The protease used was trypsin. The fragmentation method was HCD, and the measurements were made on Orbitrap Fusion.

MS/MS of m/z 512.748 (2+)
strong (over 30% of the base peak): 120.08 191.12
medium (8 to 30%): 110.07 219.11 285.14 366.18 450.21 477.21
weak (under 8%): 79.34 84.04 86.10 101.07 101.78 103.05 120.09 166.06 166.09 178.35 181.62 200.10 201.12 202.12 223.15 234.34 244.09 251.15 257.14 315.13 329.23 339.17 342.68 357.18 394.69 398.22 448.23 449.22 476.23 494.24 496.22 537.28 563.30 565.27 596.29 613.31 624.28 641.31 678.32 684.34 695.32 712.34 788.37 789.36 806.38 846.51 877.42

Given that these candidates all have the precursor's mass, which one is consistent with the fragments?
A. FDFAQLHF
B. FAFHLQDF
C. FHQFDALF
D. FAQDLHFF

Pick D, FAQDLHFF.

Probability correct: 0.99
What each peak is:
mz,ion
166.09,y1
450.21,y3
563.30,y4
678.32,y5
806.38,y6
877.42,y7
219.11,b2
712.34,b6
788.37,y6-H2O
789.36,y6-NH3
394.69,y6-H2O 2+
695.32,b6-NH3
191.12,a2
684.34,a6
200.10,internal AQ
223.15,internal LH-CO
244.09,internal QD
251.15,internal LH
257.14,internal HF-CO
285.14,internal HF
315.13,internal AQD
357.18,internal QDL
366.18,internal DLH
398.22,internal LHF
494.24,internal QDLH
84.04,imm. Q-NH3
86.10,imm. L/I
101.07,imm. Q
110.07,imm. H
120.08,imm. F